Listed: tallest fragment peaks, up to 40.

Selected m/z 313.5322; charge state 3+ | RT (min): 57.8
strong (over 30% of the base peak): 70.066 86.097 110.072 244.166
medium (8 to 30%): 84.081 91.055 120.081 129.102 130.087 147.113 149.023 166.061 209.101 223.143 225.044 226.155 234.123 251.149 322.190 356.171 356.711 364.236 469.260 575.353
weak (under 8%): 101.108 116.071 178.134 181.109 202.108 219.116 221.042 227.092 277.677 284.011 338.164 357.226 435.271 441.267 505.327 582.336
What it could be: {"LLHAFLPK": "secure"}
Formula: C47H75N11O9 | Calculated mass: 937.5749 Da | Precursor error: -0.2 ppm | Share of listed intensity explained: 72% | Cleavages seen: 6 of 7 | Organism: Streptococcus pneumoniae | Observed mass: 937.575 Da | Residues the ladder does not order: none
Fragment matches: Imm-P 70.066, Imm-K-NH3 84.081, Imm-L/I 86.097, Imm-K 101.108, Imm-H 110.072, Imm-F 120.081, y1-H2O 129.102, y1-NH3 130.087, y1 147.113, int HA-CO 181.109, int HA 209.101, y2-H2O 226.155, y2 244.166, int LH 251.149, int LHA 322.190, int HAF 356.171, y6++ 356.711, b3 364.236, b4 435.271, y5 575.353, b5 582.336

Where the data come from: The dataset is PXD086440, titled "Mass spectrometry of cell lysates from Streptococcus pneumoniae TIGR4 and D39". Species in the dataset: Streptococcus pneumoniae TIGR4 and Streptococcus pneumoniae D39. Experimental condition: strain: TIGR4; genotype: wild type; material: cell lysate; extract: size-exclusion fractions 4-5, >10 kDa, SDS-PAGE band. Digested with trypsin. These spectra were measured on Q Exactive HF.